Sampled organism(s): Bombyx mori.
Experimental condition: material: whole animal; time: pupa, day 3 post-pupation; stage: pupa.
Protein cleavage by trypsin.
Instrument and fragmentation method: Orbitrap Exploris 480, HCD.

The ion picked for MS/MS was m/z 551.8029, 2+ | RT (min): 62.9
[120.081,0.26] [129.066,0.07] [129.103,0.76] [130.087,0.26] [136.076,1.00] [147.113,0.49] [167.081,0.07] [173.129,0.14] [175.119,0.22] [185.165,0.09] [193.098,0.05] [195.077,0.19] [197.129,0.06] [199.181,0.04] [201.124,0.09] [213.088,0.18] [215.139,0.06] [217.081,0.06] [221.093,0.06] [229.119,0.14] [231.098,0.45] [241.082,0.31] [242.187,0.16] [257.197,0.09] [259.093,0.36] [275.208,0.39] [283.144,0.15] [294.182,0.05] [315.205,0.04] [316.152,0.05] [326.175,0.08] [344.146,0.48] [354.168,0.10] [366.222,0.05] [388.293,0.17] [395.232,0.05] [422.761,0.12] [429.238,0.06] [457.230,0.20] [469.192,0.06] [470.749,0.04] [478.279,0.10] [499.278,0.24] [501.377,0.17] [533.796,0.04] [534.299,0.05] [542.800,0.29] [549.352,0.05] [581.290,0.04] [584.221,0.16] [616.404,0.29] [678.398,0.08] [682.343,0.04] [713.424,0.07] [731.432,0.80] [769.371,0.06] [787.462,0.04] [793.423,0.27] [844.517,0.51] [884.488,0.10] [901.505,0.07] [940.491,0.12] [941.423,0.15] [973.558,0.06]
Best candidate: EEIDDLLKK (confidence 99%)
Formula: C48H83N11O18
Theoretical neutral mass: 1101.5918 Da
Error: -0.5 ppm
Matched intensity: 62%
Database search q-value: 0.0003
Measured neutral mass: 1101.591 Da
Order not shown by the fragments: none
Peak assignments: 731.432 y6+; 129.103 y1-H2O+; 844.517 y7+; 147.113 y1+; 344.146 internal IDD; 231.098 a2+; 275.208 y2+; 259.093 b2+; 241.082 b2-H2O+; 542.800 precursor-H2O++; 616.404 y5+; 130.087 y1-NH3+; 457.230 internal IDDL; 501.377 y4+; 388.293 y3+; 584.221 b5-H2O+; 242.187 internal LK; 229.119 internal ID; 422.761 y7++; 478.279 y8-H2O++; 354.168 b3-H2O+; 257.197 y2-H2O+; 201.124 internal ID-CO; 713.424 y6-H2O+; 469.192 b4-H2O+; 973.558 y8+; 366.222 y6++